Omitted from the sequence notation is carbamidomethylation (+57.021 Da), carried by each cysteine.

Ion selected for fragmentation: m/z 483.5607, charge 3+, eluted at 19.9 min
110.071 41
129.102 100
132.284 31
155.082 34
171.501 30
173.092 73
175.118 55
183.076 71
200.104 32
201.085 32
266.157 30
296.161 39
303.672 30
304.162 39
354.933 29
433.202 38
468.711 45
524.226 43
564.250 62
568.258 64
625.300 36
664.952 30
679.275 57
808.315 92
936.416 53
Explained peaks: 175.118 -> y(1) +R | 304.162 -> y(2) +E | 433.202 -> y(3) +E | 564.250 -> y(4) +M | 679.275 -> y(5) +D | 808.315 -> y(6) +E | 936.416 -> y(7) +K | 468.711 -> y(7)++ | 568.258 -> y(9)++ +AQ | 201.085 -> b(2) +EA | 524.226 -> y(8)-NH3++ | 183.076 -> b(2)-H2O | 296.161 -> b(3)-H2O | 173.092 -> a(2) | 200.104 -> internal-AQ
Leading candidate: EALAQKEDMEER, near certain
PTMs: none | Intensity explained: 67% | Backbone bonds with an ion: 9 of 11 | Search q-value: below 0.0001 | Precursor neutral mass: 1447.660 Da | Residues whose order the peaks leave open: E1-A2, A4-Q5

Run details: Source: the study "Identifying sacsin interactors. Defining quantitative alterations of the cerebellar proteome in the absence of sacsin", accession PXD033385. Species in the dataset: Homo sapiens and Mus musculus. Sample details: strain: C57BL/6; material: cerebellum; genotype: Sacs knockout; extract: whole tissue lysate (8 M urea); method: Orbitrap Exploris 480. The enzyme used for digestion was trypsin. The fragments were produced by HCD.